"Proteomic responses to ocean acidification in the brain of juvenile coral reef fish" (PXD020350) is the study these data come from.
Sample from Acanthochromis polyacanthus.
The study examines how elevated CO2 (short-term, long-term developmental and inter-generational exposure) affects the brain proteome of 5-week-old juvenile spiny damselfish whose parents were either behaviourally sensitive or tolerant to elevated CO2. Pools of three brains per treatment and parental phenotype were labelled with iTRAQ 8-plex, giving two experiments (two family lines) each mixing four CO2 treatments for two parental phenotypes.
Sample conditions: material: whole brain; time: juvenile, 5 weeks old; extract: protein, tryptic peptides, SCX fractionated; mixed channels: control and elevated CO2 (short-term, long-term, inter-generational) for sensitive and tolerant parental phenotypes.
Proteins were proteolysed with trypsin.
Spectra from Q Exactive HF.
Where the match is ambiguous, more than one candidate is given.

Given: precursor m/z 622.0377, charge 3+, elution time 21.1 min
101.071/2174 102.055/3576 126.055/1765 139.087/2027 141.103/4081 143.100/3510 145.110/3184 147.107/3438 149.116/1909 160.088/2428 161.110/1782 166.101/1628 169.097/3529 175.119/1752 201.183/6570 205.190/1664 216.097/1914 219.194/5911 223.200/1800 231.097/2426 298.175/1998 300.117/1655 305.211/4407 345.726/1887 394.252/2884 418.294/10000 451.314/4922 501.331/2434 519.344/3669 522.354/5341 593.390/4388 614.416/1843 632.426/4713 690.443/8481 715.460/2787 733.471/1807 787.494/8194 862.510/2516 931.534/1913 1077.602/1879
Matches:
- (+304.21)-ITLTESQPPAAK(+304.21) | 99%
Mods: an iTRAQ 8-plex tag on the N-terminus and an iTRAQ 8-plex tag on K12 | Chemical formula: C69[13C]14H142N20[15N]2O25 | Calculated mass: 1863.0927 Da | Matched intensity: 68% | Backbone bonds with an ion: 10 of 11 | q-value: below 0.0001 | Protein: Reticulon (A0A3Q1F6M1) | Position in protein: 261-272 | Protein's organism: Acanthochromis polyacanthus | Residues whose order the peaks leave open: S6-Q7
Fragment assignments: Imm-Q (101.071), Imm-E (102.055), PA-CO internal (141.103), PA internal (169.097), SQ internal (216.097), TE internal (231.097), whole tag (305.211), y4++ (345.726), y5++ (394.252), b1 (418.294), y1 (451.314), b2-H2O (501.331), b2 (519.344), y2 (522.354), y3 (593.390), b3-H2O (614.416), b3 (632.426), y4 (690.443), b4-H2O (715.460), b4 (733.471), y5 (787.494), b5 (862.510), b6-H2O (931.534), b7 (1077.602)